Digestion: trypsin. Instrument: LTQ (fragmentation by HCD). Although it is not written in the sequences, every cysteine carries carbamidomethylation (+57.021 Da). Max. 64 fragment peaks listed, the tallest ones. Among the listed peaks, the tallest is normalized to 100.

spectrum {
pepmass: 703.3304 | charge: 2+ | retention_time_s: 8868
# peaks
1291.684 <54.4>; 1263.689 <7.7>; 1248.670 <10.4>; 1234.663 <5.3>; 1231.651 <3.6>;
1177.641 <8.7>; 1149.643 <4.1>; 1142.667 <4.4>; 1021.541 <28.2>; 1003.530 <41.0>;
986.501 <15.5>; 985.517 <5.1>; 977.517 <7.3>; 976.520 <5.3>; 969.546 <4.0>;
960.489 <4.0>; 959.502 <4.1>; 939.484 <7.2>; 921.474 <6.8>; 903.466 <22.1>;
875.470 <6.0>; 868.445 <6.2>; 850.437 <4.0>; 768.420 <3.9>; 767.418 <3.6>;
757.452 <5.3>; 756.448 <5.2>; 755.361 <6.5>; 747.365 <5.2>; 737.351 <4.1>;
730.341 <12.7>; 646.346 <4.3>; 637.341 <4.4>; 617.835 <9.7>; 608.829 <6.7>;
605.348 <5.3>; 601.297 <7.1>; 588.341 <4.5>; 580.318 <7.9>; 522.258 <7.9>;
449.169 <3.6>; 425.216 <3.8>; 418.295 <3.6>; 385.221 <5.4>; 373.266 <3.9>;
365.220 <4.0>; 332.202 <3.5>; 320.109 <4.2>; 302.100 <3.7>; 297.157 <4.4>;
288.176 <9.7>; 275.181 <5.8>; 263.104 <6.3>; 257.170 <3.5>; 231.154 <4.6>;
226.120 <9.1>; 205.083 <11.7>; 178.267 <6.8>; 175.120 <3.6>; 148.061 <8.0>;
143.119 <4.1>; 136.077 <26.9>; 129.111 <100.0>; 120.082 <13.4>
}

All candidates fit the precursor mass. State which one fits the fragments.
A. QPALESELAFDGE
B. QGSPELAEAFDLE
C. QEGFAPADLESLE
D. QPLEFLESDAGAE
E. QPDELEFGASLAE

A, i.e. QPALESELAFDGE.

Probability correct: 99%
Peak identities:
120.082: imm. F
205.083: y2
226.120: b2
148.061: y1
522.258: b5-NH3
939.484: b9
921.474: b9-H2O
755.361: b7
868.445: b8
297.157: b3
320.109: y3
737.351: b7-H2O
850.437: b8-H2O
302.100: y3-H2O
449.169: y4-H2O